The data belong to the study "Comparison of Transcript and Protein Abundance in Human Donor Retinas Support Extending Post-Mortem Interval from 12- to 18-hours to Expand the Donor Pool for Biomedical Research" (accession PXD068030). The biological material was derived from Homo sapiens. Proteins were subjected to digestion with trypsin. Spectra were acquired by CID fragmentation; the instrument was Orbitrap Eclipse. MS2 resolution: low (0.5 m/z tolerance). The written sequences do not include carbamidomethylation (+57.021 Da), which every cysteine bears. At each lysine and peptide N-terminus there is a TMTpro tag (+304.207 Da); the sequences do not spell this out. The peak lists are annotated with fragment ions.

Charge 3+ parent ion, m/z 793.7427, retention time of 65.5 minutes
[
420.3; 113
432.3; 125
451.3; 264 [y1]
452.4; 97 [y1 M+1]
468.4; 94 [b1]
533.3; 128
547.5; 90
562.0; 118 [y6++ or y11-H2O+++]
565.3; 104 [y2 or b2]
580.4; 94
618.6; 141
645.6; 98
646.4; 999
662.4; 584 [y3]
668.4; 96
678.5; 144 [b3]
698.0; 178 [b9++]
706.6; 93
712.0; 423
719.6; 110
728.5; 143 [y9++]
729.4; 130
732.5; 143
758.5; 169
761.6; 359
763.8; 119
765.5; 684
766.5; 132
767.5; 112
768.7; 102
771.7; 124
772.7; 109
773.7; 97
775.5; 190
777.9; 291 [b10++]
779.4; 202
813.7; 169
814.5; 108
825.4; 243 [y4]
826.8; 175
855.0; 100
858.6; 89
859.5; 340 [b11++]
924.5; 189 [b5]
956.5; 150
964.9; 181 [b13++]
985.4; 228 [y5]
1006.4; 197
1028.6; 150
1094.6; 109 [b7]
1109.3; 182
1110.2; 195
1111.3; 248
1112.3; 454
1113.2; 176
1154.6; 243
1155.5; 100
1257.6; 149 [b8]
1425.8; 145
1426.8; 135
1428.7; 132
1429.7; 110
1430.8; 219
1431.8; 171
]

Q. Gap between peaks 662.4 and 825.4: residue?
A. Gap: 163.0 | Match: tyrosine (Y) | Residue mass: 163.1

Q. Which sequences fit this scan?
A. YPIMDVAYHCYPNK
Reliability: 0.99

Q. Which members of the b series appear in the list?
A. b1, b3, b5, b7, b8, b9, b10, b11 and b13.

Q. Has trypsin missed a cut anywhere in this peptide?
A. No.

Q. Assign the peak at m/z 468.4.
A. The peak at m/z 468.4 is assigned to b1, which represents the first residue (Y), charge 1+.

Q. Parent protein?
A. Sphingomyelin phosphodiesterase 3 (SMPD3, Q9NY59), residues 413 to 426.